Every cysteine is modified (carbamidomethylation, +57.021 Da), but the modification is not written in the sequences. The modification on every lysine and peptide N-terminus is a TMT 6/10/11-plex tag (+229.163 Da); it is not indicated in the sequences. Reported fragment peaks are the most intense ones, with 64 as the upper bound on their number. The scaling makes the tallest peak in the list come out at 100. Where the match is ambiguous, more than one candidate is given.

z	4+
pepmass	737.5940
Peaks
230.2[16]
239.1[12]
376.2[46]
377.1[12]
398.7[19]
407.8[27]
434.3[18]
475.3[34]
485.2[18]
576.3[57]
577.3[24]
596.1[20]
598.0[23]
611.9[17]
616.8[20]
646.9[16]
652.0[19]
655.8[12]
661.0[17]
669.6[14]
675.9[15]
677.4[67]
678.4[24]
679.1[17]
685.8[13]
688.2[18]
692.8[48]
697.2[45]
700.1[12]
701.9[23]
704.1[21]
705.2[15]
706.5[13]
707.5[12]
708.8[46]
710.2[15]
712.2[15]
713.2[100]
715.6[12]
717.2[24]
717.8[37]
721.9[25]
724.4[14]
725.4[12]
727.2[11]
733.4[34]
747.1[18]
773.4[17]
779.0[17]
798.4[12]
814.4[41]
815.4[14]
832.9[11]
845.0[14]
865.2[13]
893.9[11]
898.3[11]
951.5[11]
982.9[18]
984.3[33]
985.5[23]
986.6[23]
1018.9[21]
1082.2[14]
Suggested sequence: EGS(+79.97)LAEADHTAHEEM(+15.99)EAHTTVK
Match confidence: very high, 98%
Precursor error: -0.1 ppm | Source protein: SAFB-like transcription modulator (SLTM, Q9NWH9) | Taxon: Homo sapiens | Order not shown by the fragments: E1-H9, T10-A11, H12-E14, M15-A17
Labelled peaks:
mz,ion
376.2,y(1)
377.1,y(1) M+1
407.8,y(5)^2
475.3,y(2)
485.2,b(3)-98
576.3,y(3)
577.3,y(3) M+1
611.9,b(10)-98^2
661.0,b(10)^2 or y(15)^3
677.4,y(4)
678.4,y(4) M+1
713.2,parent-98^4
733.4,parent-18^4
779.0,y(11)^2
798.4,b(6)-98
814.4,y(5)
815.4,y(5) M+1
845.0,b(14)-98^2 or y(20)^3
865.2,y(13)^2
893.9,b(14)^2
982.9,b(16)-98^2

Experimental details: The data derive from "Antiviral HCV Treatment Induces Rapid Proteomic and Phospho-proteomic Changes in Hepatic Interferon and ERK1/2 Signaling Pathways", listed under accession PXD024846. Material from Homo sapiens was analysed. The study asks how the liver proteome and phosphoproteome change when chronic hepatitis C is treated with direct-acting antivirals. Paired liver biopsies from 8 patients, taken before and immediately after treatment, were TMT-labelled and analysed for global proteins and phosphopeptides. For these measurements the instrument was Orbitrap Fusion. The fragment scans are low resolution (about ±0.5 m/z).